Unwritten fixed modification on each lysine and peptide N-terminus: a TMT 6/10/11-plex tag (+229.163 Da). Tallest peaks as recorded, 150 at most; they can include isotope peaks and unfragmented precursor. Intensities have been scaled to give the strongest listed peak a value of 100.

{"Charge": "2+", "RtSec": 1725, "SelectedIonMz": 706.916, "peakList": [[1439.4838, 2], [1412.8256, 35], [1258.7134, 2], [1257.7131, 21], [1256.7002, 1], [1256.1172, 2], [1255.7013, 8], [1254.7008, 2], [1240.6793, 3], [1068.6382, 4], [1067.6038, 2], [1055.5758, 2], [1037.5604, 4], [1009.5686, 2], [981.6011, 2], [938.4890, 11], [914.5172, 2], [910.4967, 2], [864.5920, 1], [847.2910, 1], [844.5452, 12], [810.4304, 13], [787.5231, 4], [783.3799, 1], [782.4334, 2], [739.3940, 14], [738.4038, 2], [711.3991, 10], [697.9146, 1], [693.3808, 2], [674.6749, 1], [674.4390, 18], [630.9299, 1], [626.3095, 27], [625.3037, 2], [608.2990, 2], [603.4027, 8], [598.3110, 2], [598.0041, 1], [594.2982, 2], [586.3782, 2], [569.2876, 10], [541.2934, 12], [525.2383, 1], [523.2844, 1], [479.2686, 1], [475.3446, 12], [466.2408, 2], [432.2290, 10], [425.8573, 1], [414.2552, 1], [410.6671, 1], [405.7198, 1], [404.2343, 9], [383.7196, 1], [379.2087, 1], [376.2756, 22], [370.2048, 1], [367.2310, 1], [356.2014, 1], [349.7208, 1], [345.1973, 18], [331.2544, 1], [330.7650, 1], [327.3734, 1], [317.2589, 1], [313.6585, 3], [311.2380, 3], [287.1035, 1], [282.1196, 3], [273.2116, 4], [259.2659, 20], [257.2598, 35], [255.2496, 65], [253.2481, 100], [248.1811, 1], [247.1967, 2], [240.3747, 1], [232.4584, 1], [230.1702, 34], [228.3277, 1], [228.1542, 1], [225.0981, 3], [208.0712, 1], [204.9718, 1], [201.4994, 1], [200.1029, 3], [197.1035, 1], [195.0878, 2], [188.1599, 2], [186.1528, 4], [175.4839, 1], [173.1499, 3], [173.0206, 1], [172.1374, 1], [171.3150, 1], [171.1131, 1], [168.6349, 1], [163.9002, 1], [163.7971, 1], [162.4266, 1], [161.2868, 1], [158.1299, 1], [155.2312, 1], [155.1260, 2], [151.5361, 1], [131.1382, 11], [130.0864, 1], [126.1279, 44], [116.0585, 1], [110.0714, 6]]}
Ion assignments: 376.2756 -> y1+; 475.3446 -> y2+; 603.4027 -> y3+; 674.4390 -> y4+; 787.5231 -> y5+; 844.5452 -> y6+; 981.6011 -> y7+; 1068.6382 -> y8+; 345.1973 -> b1+; 432.2290 -> b2+; 569.2876 -> b3+; 626.3095 -> b4+; 313.6585 -> b4++; 739.3940 -> b5+; 370.2048 -> b5++; 810.4304 -> b6+; 405.7198 -> b6++; 938.4890 -> b7+; 1037.5604 -> b8+; 586.3782 -> y3-NH3+; 608.2990 -> b4-H2O+; 404.2343 -> a2+; 541.2934 -> a3+; 598.3110 -> a4+; 711.3991 -> a5+; 782.4334 -> a6+; 910.4967 -> a7+; 1009.5686 -> a8+; 697.9146 -> parent-H2O++; 1412.8256 -> parent+; 282.1196 -> int SHG; 379.2087 -> int HGIA; 110.0714 -> imm H; 230.1702 -> whole tag; 126.1279 -> reporter; 131.1382 -> reporter
Top hit: DSHGIAQVK
Match confidence: 0.99
Lower-ranked matches: none close
Explained intensity: 52% | Cleavages seen: 8 of 8

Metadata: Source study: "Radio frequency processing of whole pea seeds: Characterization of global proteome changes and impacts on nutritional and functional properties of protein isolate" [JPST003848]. This one is from Lathyrus oleraceus subsp. oleraceus. The sample: material: seed protein isolate. The proteins underwent trypsin digestion. The mass spectrometer used for acquisition was Q Exactive.